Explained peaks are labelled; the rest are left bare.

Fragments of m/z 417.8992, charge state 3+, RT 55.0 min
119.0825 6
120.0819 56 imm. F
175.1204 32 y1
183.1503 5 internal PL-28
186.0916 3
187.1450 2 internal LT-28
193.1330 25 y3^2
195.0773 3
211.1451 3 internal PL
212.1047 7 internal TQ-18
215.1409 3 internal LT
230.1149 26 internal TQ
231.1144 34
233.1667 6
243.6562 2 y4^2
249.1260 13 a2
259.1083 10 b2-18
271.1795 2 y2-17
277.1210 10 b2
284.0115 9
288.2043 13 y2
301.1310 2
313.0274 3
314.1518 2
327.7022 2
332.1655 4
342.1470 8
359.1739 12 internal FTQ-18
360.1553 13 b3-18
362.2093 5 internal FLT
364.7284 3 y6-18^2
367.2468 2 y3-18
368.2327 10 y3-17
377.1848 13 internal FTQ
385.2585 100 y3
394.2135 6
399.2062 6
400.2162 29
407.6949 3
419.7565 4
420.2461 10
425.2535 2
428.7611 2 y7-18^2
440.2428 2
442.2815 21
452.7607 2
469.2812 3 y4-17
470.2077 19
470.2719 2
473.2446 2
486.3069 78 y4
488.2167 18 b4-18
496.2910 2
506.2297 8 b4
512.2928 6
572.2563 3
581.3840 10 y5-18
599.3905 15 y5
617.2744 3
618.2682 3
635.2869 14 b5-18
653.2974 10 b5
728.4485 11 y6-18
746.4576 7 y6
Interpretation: EFTQFLTPLR
Posterior probability: 0.99
Also possible: none
Mods: none | Molecular formula: C59H90N14O16 | Theoretical neutral mass: 1250.6659 Da | Precursor mass error: +7.9 ppm | Intensity explained: 72% | Source protein: Protein tyrosine phosphatase domain-containing protein 1 (PTPDC1, A2A3K4)

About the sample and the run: In terms of species, the sample is from Homo sapiens. The peptides come from proteins digested with trypsin. Fragmented by HCD.